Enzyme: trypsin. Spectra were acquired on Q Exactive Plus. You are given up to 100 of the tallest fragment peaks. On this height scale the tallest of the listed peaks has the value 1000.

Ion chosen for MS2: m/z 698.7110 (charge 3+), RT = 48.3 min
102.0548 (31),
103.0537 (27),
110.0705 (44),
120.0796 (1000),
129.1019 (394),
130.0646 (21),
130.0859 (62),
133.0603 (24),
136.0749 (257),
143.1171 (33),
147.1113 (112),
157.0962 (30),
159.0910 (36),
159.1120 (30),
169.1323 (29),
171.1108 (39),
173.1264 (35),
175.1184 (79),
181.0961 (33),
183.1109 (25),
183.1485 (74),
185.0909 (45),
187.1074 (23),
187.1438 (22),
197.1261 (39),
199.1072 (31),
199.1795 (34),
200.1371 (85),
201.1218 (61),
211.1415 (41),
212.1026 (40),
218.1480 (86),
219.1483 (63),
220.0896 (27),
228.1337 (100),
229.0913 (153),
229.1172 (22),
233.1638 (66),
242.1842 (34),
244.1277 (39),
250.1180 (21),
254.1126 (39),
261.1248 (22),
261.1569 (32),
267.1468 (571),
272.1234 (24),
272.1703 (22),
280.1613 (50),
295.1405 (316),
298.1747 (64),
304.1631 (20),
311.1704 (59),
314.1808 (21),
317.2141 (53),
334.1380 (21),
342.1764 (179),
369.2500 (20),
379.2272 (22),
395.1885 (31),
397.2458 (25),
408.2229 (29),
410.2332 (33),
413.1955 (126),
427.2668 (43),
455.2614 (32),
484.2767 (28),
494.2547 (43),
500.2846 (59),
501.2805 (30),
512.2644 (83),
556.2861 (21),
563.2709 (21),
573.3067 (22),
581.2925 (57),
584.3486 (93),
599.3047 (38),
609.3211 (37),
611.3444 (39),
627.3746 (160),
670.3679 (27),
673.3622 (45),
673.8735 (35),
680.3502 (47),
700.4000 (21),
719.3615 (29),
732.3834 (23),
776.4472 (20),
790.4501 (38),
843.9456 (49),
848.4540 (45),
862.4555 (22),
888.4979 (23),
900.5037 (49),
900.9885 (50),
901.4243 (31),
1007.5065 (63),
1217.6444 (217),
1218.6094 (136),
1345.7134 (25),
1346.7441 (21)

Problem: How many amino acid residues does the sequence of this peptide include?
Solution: It contains 18 residues.

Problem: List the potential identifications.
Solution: FFINNIKPLGC[Carbamidomethyl]YPNVVAK
Reliability: 0.99

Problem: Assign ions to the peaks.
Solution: 147.1113 -> y1; 218.1480 -> y2; 317.2141 -> y3; 159.1120 -> y3²⁺; 627.3746 -> y6; 790.4501 -> y7; 1007.5065 -> y9; 1217.6444 -> y11; 609.3211 -> y11²⁺; 1345.7134 -> y12; 673.3622 -> y12²⁺; 843.9456 -> y15²⁺; 900.5037 -> y16²⁺; 295.1405 -> b2; 408.2229 -> b3; 129.1019 -> y1-H2O; 130.0859 -> y1-NH3; 201.1218 -> y2-NH3; 200.1371 -> y4-NH3²⁺; 267.1468 -> a2; 143.1171 -> internal LG-CO; 171.1108 -> internal LG; 183.1485 -> internal PL-CO; 211.1415 -> internal PL; 212.1026 -> internal PN; 228.1337 -> internal IN; 229.0913 -> internal NN; 233.1638 -> internal FI-CO; 242.1842 -> internal IK; 261.1569 -> internal FI; 311.1704 -> internal PNV; 342.1764 -> internal INN; 410.2332 -> internal PNVV; 120.0796 -> imm F; 136.0749 -> imm Y

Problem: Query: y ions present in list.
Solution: y1, y2, y3, y6, y7, y9, y11, y12, y15 and y16.

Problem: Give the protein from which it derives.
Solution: GDSL esterase/lipase At2g03980 (At2g03980, Q9SIF5), residues 222 to 239 (not unique: other genes encoding it, 1).

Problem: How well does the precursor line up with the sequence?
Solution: m/z (calc) = 698.7117; error = -1.0 ppm.